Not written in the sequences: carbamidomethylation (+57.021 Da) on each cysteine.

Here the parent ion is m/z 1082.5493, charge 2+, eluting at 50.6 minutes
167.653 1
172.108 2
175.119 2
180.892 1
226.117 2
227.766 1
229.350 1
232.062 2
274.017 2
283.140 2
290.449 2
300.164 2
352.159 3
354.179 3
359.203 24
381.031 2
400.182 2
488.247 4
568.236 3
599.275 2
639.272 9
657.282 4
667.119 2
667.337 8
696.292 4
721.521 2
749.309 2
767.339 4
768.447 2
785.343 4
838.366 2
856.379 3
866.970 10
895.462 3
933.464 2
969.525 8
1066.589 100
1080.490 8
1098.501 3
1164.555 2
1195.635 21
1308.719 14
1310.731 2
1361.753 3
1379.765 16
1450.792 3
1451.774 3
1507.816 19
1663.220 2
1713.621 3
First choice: ADTSGPGAGAALEPPASLLEPSR
Conf.: near certain
Alternatives: nothing close
Theoretical neutral mass: 2163.0808 Da | Protein's organism: Homo sapiens
Peak assignments: 175.119 -> y_1 | 226.117 -> PGA internal | 283.140 -> GPGA internal | 354.179 -> PGAGA internal | 359.203 -> y_3 | 488.247 -> y_4 | 568.236 -> b_7-H2O | 639.272 -> b_8-H2O | 657.282 -> b_8 | 696.292 -> b_9-H2O | 767.339 -> b_10-H2O | 785.343 -> b_10 | 838.366 -> b_11-H2O | 856.379 -> b_11 | 866.970 -> y_18^2 | 969.525 -> y_9 | 1066.589 -> y_10 | 1080.490 -> b_13-H2O | 1098.501 -> b_13 | 1195.635 -> y_11 | 1308.719 -> y_12 | 1361.753 -> y_13-H2O | 1379.765 -> y_13 | 1450.792 -> y_14 | 1507.816 -> y_15

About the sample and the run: organism=Homo sapiens. Protease for the digest: trypsin. The technique used to fragment the peptides was HCD.